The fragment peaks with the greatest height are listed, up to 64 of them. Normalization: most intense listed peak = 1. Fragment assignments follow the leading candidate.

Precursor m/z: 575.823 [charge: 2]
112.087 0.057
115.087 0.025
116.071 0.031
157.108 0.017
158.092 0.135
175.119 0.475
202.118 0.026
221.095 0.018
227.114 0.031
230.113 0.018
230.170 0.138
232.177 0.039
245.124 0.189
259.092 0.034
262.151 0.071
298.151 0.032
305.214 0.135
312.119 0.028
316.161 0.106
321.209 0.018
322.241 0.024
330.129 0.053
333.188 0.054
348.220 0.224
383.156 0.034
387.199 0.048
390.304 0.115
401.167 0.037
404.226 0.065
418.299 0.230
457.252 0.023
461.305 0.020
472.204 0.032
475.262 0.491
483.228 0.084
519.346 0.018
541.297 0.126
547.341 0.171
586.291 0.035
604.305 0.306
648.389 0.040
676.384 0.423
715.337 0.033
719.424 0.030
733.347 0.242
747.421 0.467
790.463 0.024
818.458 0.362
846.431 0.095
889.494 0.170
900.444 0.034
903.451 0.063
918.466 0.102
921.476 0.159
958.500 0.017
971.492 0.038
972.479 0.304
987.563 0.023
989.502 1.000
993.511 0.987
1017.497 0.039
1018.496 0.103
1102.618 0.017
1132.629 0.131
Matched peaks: 175.12 -> y1+; 262.15 -> y2+; 333.19 -> y3+; 404.23 -> y4+; 475.26 -> y5+; 604.31 -> y6+; 733.35 -> y7+; 418.30 -> b1+; 547.34 -> b2+; 676.38 -> b3+; 747.42 -> b4+; 818.46 -> b5+; 889.49 -> b6+; 157.11 -> y1-H2O+; 158.09 -> y1-NH3+; 245.12 -> y2-NH3+; 316.16 -> y3-NH3+; 387.20 -> y4-NH3+; 457.25 -> y5-H2O+; 586.29 -> y6-H2O+; 715.34 -> y7-H2O+; 390.30 -> a1+; 519.35 -> a2+; 648.39 -> a3+; 719.42 -> a4+; 790.46 -> a5+; 230.11 -> int(AAS); 259.09 -> int(EE); 312.12 -> int(EEA-H2O); 330.13 -> int(EEA); 401.17 -> int(EEAA); 112.09 -> R-NH3 immonium; 305.21 -> whole tag
Candidates, best first: {"(+304.21)-IEEAAASR": "very high, 99%"}
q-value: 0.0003
Taxon: Mus musculus
Measured neutral mass: 1149.631 Da
Residues the ladder does not order: none

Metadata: Taxonomy: Mus musculus. Recorded for this sample: strain: C57BL/6J; genotype: wild type; mixed in run: ages 6, 15, 24 and 30 months. The sample was digested using trypsin. MS/MS acquired on Orbitrap Fusion Lumos.